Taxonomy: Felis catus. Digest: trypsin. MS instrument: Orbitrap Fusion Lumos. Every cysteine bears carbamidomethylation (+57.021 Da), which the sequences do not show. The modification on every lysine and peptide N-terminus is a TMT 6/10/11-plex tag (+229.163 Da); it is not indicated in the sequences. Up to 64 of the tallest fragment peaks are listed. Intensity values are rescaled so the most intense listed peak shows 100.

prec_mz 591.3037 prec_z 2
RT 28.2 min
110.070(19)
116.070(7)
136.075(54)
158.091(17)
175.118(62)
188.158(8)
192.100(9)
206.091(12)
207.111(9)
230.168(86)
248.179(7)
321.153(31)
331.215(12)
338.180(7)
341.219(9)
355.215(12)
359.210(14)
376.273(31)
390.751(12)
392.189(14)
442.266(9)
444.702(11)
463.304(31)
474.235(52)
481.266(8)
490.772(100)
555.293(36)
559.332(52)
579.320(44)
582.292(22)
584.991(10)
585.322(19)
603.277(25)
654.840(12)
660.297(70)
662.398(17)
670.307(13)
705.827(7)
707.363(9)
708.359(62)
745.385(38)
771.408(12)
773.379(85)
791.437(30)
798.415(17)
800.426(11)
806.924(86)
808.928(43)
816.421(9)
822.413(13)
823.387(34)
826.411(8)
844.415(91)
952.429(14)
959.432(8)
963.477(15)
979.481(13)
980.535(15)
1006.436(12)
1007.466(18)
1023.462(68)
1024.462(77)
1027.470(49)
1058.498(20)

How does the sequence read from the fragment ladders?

At charge 2+, a precursor m/z of 591.3037 gives a neutral mass of 1180.593 Da.

From the C-terminus, the y series, with water plus one proton (19.018) as its origin:
y1 175.118: +156.100 = R
y2 338.180: +163.062 = Y
y ion 579.320: +241.140 = a gap (could be L/I + Q, in either order)
y ion 708.359: +129.039 = E
y ion 823.387: +115.028 = D
What is left from the last y ion to MH+: 358.21 = E with the terminal +229.16

b-ion series, N-terminus onward, starting at 1.007 (a proton):
b1 359.210: +358.203 = E with the terminal +229.16
b2 474.235: +115.025 = D
b3 603.277: +129.042 = E
b4 660.297: +57.020 = G
b5 773.379: +113.082 = L/I
b6 844.415: +71.036 = A
How far from the last b ion to MH+ minus water? 319.17 = a gap (could be R + Y, in either order)

The matched peptide is EDEGIAYR, calculated mass 1180.593 Da. These steps cannot tell L from I.

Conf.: high, 99%
Identified fragments:
* 136.075 = imm. Y
* 158.091 = y1-NH3
* 175.118 = y1
* 230.168 = intact tag
* 321.153 = y2-NH3
* 331.215 = a1
* 338.180 = y2
* 359.210 = b1
* 392.189 = y3-NH3
* 474.235 = b2
* 579.320 = y5
* 582.292 = prec-H2O^2
* 603.277 = b3
* 660.297 = b4
* 708.359 = y6
* 745.385 = a5
* 773.379 = b5
* 816.421 = a6
* 823.387 = y7
* 826.411 = b6-H2O
* 844.415 = b6